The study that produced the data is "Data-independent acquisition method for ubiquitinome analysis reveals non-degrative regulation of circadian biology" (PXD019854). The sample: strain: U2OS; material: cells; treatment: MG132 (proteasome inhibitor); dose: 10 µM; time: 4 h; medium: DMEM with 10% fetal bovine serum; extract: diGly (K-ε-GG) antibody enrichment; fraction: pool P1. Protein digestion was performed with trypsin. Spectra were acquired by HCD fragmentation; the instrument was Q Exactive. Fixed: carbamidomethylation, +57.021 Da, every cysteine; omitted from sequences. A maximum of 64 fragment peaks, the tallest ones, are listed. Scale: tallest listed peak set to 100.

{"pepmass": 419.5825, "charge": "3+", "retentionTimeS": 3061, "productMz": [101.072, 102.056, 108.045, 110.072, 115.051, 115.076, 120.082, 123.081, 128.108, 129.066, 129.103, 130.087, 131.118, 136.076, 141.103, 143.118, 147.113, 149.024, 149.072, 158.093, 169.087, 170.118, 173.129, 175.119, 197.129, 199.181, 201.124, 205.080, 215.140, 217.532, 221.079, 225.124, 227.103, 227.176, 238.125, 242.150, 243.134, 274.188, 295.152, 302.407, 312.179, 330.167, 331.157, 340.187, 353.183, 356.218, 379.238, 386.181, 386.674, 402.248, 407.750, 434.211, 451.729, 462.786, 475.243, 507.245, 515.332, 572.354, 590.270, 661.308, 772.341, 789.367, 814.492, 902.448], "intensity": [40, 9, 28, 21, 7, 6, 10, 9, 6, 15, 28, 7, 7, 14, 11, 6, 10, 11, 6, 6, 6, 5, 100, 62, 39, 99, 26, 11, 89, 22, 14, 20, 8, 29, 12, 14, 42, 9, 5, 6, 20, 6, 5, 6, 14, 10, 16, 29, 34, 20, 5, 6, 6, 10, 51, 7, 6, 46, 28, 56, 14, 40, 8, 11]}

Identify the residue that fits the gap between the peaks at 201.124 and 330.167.
gap=129.043; residue=glutamate (E); residue mass=129.043

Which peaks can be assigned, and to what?
101.072 imm(Q), 102.056 imm(E), 158.093 y1-NH3+, 173.129 a2+, 175.119 y1+, 201.124 b2+, 274.188 y2+, 330.167 b3+, 402.248 y3+, 407.750 y6++, 515.332 y4+, 572.354 y5+, 814.492 y6+

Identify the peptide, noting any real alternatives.
TVEIK(+114.04)GIQVR (very high)
Looks chimeric with: LLEIQADYHR/3 at m/z 419.89, with 227.176 b2+, 312.179 y2+, 356.218 b3+, 475.243 y3+, 590.270 y4+, 661.308 y5+, 789.367 y6+, 902.448 y7+